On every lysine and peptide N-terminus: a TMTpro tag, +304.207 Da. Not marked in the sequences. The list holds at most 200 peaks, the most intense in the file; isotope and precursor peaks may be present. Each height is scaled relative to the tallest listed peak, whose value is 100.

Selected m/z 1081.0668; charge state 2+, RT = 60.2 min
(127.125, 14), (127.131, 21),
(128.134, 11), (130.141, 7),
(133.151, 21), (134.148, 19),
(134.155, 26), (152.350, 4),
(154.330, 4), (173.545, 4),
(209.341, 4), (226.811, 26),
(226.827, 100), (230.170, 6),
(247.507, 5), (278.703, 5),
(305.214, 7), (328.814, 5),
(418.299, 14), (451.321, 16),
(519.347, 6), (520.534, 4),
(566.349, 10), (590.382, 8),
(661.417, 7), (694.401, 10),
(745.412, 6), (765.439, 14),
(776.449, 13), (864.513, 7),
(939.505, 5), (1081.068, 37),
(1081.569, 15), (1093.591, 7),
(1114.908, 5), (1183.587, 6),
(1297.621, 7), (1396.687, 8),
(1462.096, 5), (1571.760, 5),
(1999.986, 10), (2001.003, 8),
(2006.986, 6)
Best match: LTAADYEDNVAQDK
Confidence: 99%
Error: -0.2 ppm
Share of listed intensity explained: 61%
Bond coverage: 13 of 13
Stretches of unproven order: none
Annotated peaks: 451.321 y1+, 566.349 y2+, 694.401 y3+, 765.439 y4+, 864.513 y5+, 1093.591 y7+, 1571.760 y11+, 418.299 b1+, 519.347 b2+, 590.382 b3+, 661.417 b4+, 776.449 b5+, 939.505 b6+, 1183.587 b8+, 1297.621 b9+, 1396.687 b10+, 1081.068 precursor++, 305.214 tag ion, 127.125 reporter ion, 127.131 reporter ion, 128.134 reporter ion, 130.141 reporter ion, 133.151 reporter ion, 134.148 reporter ion, 134.155 reporter ion, 1081.569 precursor++ isotope

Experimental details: The enzyme used for digestion was trypsin. The mass spectrometer used for acquisition was Orbitrap Fusion Lumos.